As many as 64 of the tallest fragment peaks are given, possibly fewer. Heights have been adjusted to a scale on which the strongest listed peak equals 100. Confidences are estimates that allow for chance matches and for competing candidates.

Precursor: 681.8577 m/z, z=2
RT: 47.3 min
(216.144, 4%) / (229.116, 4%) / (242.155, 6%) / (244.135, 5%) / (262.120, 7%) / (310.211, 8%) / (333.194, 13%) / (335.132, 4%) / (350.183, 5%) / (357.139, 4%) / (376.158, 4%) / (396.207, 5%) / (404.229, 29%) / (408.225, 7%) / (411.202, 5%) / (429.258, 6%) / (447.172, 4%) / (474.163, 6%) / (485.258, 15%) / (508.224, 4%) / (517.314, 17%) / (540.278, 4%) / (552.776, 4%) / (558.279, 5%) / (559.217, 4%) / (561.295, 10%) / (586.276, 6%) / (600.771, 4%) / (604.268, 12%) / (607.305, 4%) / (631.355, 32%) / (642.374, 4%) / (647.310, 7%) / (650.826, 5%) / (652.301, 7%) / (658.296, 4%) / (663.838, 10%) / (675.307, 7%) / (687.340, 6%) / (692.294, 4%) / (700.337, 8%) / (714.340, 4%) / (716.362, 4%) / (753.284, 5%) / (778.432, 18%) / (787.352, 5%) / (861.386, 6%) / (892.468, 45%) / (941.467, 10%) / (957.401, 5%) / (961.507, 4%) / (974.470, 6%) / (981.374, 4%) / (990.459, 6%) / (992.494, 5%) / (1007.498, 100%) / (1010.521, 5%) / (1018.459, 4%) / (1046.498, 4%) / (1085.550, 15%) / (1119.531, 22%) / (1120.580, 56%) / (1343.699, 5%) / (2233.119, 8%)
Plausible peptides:
1. ELIDNFNIAWK, probability 99%
Modifications: none; Calculated monoisotopic mass: 1361.6980 Da; Matched intensity: 52%; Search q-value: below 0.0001; Organism: Flavobacterium johnsoniae
Marked peaks: 262.120 [NF internal], 333.194 [y2], 404.229 [y3], 517.314 [y4], 631.355 [y5], 714.340 [b6-18], 778.432 [y6], 892.468 [y7], 941.467 [b8-18], 990.459 [y8-17], 1007.498 [y8], 1120.580 [y9]

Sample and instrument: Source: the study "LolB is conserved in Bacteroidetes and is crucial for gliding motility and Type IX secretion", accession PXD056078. The origin of the sample is Flavobacterium johnsoniae. Digest: trypsin. Acquisition instrument: timsTOF Pro.